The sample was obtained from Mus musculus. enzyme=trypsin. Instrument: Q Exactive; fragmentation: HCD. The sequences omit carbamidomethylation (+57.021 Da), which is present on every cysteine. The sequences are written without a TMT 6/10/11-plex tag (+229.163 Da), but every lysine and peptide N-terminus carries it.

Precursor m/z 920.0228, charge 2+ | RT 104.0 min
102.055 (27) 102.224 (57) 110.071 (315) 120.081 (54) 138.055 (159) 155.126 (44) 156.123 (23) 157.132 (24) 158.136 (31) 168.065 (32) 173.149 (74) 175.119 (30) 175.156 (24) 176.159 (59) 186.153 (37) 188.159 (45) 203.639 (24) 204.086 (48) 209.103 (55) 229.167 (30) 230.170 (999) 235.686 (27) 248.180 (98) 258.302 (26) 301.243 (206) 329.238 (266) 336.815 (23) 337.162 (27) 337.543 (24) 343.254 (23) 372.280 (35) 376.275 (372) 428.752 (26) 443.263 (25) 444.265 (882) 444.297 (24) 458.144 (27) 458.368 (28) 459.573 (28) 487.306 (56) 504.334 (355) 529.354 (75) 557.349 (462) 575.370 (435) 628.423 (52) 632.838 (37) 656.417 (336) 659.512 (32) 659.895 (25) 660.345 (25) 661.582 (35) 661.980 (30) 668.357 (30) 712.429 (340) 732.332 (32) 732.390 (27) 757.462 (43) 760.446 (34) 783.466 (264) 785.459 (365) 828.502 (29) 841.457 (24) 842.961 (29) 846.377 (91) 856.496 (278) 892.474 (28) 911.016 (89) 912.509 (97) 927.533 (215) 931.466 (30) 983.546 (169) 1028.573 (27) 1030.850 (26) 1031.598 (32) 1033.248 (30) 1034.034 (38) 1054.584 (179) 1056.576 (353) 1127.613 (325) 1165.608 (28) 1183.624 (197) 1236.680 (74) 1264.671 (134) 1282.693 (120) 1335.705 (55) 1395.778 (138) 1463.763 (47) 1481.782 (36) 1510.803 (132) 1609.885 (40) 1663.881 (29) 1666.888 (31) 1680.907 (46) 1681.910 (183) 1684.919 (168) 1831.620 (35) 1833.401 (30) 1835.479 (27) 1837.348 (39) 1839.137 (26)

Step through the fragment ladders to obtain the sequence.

The precursor at m/z 920.0228, charge 2+, has a neutral mass of 1838.031 Da.

y ladder (C-terminus first), start = water + proton (19.018):
y1 376.275: +357.257 = K(+229.16)
y2 504.334: +128.059 = Q
y3 575.370: +71.036 = A
y4 712.429: +137.059 = H
y5 783.466: +71.037 = A
y6 912.509: +129.043 = E
y7 983.546: +71.037 = A
y8 1054.584: +71.038 = A
y9 1183.624: +129.040 = E
y10 1282.693: +99.069 = V
y11 1395.778: +113.085 = L/I
y12 1510.803: +115.025 = D
Going from the last y ion to the whole peptide (MH+): 328.24 = V with the terminal +229.16

Beginning at a proton (1.007), read the b ions from the N-terminus:
b1 329.238: +328.231 = V with the terminal +229.16
b2 444.265: +115.027 = D
b3 557.349: +113.084 = L/I
b4 656.417: +99.068 = V
b5 785.459: +129.042 = E
b6 856.496: +71.037 = A
b7 927.533: +71.037 = A
b8 1056.576: +129.043 = E
b9 1127.613: +71.037 = A
b10 1264.671: +137.058 = H
b11 1335.705: +71.034 = A
b12 1463.763: +128.058 = Q
Last b ion to whole peptide (MH+, less water): 357.26 = K(+229.16)

Spectrum assigned to VDLVEAAEAHAQK (calc. 1838.030 Da). Telling L from I takes more than these masses.

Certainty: 99%
Interpreted peaks: imm. E = 102.055; imm. H = 110.071; int AH = 209.103; tag ion = 230.170; a1 = 301.243; b1 = 329.238; int HAQ = 337.162; y1 = 376.275; b2 = 444.265; y2-NH3 = 487.306; y2 = 504.334; a3 = 529.354; b3 = 557.349; y3 = 575.370; a4 = 628.423; b10(2+) = 632.838; b4 = 656.417; b11(2+) = 668.357; y4 = 712.429; b12(2+) = 732.390; a5 = 757.462; y5 = 783.466; b5 = 785.459; a6 = 828.502; b6 = 856.496; precursor-H2O(2+) = 911.016; y6 = 912.509; b7 = 927.533; y7 = 983.546; y8 = 1054.584; b8 = 1056.576; b9 = 1127.613; y9-H2O = 1165.608; y9 = 1183.624; a10 = 1236.680; b10 = 1264.671; y10 = 1282.693; b11 = 1335.705; y11 = 1395.778; b12 = 1463.763; y12 = 1510.803